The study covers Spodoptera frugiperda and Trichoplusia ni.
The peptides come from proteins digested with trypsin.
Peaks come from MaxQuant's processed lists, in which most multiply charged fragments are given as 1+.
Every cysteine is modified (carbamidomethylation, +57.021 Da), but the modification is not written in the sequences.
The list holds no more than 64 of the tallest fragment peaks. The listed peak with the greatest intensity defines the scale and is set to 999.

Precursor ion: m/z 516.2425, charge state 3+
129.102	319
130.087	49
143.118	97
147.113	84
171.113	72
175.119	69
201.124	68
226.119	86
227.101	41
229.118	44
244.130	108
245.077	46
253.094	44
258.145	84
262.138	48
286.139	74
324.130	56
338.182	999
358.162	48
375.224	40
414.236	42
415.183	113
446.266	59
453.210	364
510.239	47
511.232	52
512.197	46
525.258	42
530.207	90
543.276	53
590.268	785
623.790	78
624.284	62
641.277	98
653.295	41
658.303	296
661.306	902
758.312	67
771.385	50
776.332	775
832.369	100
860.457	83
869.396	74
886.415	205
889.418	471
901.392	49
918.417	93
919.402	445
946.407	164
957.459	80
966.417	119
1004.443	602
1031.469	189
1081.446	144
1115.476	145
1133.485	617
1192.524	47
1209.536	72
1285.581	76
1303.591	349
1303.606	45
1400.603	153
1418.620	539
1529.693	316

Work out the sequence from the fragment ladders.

The 3+ precursor ion, m/z 516.2425, has neutral mass 1545.706 Da.

With water plus a proton (19.018) as the starting point, the y ladder from the C-terminus reads:
y1 175.119: +156.101 = R
y2 338.182: +163.063 = Y
y3 453.210: +115.028 = D
y4 590.268: +137.058 = H
y5 661.306: +71.038 = A
y6 776.332: +115.026 = D
y7 889.418: +113.086 = L/I
y8 1004.443: +115.025 = D
y9 1133.485: +129.042 = E
y11 1303.591: +170.106 = a gap consistent with A + V, or G + L/I
y12 1418.620: +115.029 = a mass that would fit D
Subtract the last y ion from the whole peptide (MH+): 128.09 = K

b ions, from the N-terminus, starting at a proton (1.007):
b2 244.130: +243.123 = a gap consistent with D + K, or R + S
b4 414.236: +170.106 = a gap consistent with A + V, or G + L/I
b5 543.276: +129.040 = E
b6 658.303: +115.027 = D
b7 771.385: +113.082 = L/I
b8 886.415: +115.030 = D
b9 957.459: +71.044 = A
b11 1209.536: +252.077 = a gap consistent with D + H
MH+ - H2O - last b ion: 319.17 = a gap consistent with R + Y

Together the steps give K[gap 115.029][gap 170.106]EDLDAHDYR, with each open stretch written as its mass. L is written for L/I.

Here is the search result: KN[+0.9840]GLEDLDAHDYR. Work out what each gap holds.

The gap of 115.029 is N[+0.9840], calculated 115.027.
The gap of 170.106 is GL, calculated 170.106.
Calculated mass 1545.706 Da; observed 1545.706 Da.

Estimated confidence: 0.99
Annotation: 143.12 internal GL-28; 171.11 internal GL; 175.12 y1; 201.12 internal DL-28; 226.12 b2-18; 227.10 b2-17; 229.12 internal DL; 244.13 b2; 245.08 internal ED; 253.09 internal HD; 286.14 internal N[+0.9840]GL; 324.13 internal DAH; 338.18 y2; 358.16 internal LED; 414.24 b4; 415.18 internal N[+0.9840]GLE; 453.21 y3; 510.24 parent-18(3+); 543.28 b5; 590.27 y4; 623.79 y10(2+); 641.28 b6-17; 658.30 b6; 661.31 y5; 771.39 b7; 776.33 y6; 869.40 b8-17; 886.42 b8; 889.42 y7; 957.46 b9; 1004.44 y8; 1115.48 y9-18; 1133.49 y9; 1209.54 b11; 1285.58 y11-18; 1303.59 y11; 1400.60 y12-18; 1418.62 y12